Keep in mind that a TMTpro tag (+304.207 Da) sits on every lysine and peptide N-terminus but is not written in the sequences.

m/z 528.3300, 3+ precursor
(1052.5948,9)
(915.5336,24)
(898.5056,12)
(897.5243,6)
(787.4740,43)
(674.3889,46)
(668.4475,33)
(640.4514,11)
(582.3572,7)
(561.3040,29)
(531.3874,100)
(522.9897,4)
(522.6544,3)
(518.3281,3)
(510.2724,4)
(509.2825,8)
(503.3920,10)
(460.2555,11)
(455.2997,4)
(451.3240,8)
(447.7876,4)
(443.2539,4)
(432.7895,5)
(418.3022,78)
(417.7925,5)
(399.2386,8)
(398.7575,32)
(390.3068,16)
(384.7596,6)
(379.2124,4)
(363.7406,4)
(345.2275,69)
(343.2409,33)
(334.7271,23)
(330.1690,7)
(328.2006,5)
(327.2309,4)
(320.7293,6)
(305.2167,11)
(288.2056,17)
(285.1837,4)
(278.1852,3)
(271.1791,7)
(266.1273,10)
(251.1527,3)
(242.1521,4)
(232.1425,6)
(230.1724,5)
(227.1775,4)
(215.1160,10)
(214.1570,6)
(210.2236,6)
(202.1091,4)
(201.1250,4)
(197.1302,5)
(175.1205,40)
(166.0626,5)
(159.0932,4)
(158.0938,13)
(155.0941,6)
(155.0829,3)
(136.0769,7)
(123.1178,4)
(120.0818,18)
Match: LIHQLLTDIGR (almost certain)
PTMs: only the fixed ones; Elemental formula: C65[13C]7H124N18[15N]2O19; Precursor mass error: +9.8 ppm; Intensity explained: 77%; Bonds covered: 10 of 10; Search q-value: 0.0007; Protein match: Serine/threonine-protein kinase mTOR (Mtor, Q9JLN9); Location: 1956-1966
Peak annotations:
158.0938 → y1-NH3
175.1205 → y1
214.1570 → int QL-CO
215.1160 → y2-NH3
227.1775 → int LL
232.1425 → y2
242.1521 → int QL
251.1527 → int IH
266.1273 → int HQ
305.2167 → intact tag
328.2006 → y3-NH3
330.1690 → int LTD
334.7271 → b3^2+
345.2275 → y3
379.2124 → int IHQ
390.3068 → a1
398.7575 → b4^2+
418.3022 → b1
443.2539 → int LLTD
455.2997 → b5^2+
460.2555 → y4
503.3920 → a2
522.6544 → precursor-NH3^3+
522.9897 → precursor-NH3^3+ M+1
531.3874 → b2
561.3040 → y5
640.4514 → a3
668.4475 → b3
674.3889 → y6
787.4740 → y7
897.5243 → y8-H2O
898.5056 → y8-NH3
915.5336 → y8
1052.5948 → y9

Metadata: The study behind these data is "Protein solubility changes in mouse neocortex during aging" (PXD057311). The sample under study is from Mus musculus. Digestion of the proteins employed trypsin. The instrument in this experiment was Orbitrap Exploris 480; ions were fragmented by HCD.